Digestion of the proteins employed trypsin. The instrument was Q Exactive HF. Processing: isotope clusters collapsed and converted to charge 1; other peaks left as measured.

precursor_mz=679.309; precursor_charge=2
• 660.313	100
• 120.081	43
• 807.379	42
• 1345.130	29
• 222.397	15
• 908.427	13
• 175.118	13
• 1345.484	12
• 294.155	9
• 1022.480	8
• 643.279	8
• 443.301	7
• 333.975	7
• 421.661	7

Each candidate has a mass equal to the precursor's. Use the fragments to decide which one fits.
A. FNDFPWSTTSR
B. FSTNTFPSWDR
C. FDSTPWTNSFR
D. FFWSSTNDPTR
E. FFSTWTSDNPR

The peptide is FSTNTFPSWDR (B). b and y ions matched: 1 for A, 5 for B, 1 for C, 1 for D and 1 for E.

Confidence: 0.99
Fragment ions:
imm. F	120.081
y1	175.118
y5-NH3	643.279
y5	660.313
y6	807.379
y7	908.427
y8	1022.480